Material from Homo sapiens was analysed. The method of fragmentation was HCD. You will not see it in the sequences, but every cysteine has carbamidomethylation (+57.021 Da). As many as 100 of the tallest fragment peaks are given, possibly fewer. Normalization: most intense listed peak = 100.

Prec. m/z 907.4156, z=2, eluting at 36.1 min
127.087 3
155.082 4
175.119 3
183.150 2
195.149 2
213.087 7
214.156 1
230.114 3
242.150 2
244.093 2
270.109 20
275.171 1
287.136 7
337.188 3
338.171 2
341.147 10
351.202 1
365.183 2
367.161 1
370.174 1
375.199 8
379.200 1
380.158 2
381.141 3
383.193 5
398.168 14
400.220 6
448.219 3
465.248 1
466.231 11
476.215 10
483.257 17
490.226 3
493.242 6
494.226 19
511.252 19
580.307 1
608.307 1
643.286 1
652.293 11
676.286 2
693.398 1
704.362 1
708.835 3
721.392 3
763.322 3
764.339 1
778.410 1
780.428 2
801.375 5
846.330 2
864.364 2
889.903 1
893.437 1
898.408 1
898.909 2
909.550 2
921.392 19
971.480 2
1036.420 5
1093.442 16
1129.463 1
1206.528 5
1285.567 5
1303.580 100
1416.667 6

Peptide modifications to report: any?
No, nothing to report.

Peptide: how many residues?
Number of residues: 18.

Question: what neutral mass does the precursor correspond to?
Neutral mass = 2 × (m/z − 1.00728) = 1812.817 Da.

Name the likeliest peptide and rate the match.
GPDQLPLGDGTSGEDAER
Confidence in the match: 0.99

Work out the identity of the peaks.
a2	127.087
b2	155.082
y1	175.119
int. PD	213.087
int. QL-CO	214.156
int. QL	242.150
int. DQ	244.093
b3	270.109
y2-NH3	287.136
int. PDQ	341.147
a4	370.174
y3	375.199
b4-H2O	380.158
b4-NH3	381.141
int. PLGD	383.193
b4	398.168
a5	483.257
y4	490.226
b5-H2O	493.242
b5-NH3	494.226
b5	511.252
a6	580.307
b6	608.307
y13-H2O 2+	643.286
y13 2+	652.293
y6	676.286
a7	693.398
b7-NH3	704.362
y14 2+	708.835
b7	721.392
y7	763.322
b8	778.410
y8	864.364
b9	893.437
prec-H2O 2+	898.408
prec-NH3 2+	898.909
y9	921.392
y10	1036.420
y11	1093.442
y12	1206.528
y13-H2O	1285.567
y13	1303.580
y14	1416.667